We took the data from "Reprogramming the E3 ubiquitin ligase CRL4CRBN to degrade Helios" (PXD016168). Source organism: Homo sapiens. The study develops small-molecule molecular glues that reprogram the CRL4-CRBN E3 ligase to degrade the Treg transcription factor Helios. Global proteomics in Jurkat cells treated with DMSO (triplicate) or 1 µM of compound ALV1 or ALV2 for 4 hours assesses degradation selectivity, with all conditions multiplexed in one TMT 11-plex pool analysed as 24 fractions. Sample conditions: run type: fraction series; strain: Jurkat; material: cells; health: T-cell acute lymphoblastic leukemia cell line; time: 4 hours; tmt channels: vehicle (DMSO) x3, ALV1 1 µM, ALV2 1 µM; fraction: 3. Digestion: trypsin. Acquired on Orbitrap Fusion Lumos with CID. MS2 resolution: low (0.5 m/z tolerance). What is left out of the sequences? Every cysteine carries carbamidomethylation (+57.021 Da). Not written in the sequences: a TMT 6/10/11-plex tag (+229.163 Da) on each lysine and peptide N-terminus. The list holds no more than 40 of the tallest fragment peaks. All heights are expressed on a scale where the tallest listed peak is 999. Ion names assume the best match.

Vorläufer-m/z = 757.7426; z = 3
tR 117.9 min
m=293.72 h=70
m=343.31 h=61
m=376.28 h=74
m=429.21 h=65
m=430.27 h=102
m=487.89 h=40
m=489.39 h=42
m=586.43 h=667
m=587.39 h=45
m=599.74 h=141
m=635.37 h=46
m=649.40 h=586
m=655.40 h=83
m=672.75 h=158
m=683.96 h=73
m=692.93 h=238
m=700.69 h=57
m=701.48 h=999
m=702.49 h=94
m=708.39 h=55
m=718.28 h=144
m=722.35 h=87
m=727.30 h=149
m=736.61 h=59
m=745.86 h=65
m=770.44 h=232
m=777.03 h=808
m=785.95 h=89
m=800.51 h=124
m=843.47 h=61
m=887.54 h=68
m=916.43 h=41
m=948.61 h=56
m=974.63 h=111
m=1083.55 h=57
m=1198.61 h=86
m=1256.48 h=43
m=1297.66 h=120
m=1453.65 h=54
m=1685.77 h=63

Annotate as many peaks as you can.
376.28: y1, 489.39: y2, 586.43: y3, 293.72: y3 2+, 701.48: y4, 800.51: y5, 887.54: y6, 974.63: y7, 487.89: y7 2+, 343.31: b1, 430.27: b2, 655.40: b4, 770.44: b5, 1083.55: b8, 1198.61: b9, 599.74: b9 2+, 1297.66: b10, 649.40: b10 2+, 692.93: b11 2+, 736.61: b12 2+, 785.95: b13 2+, 1685.77: b14, 843.47: b14 2+, 948.61: b16 2+, 683.96: b11-H2O 2+, 1453.65: b12-H2O, 727.30: b12-H2O 2+, 777.03: b13-H2O 2+, 587.39: y3 M+1, 702.49: y4 M+1

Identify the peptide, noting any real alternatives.
LSPQDPSEDVSSVDPLK, secure, 99%

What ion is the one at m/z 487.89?
m/z 487.89 represents y7 2+, namely the last 7 residues (SSVDPLK), charge 2+.

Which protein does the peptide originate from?
HCLS1-binding protein 3 (HS1BP3, Q53T59), residues 248 to 264.

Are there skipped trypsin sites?
No missed cleavages.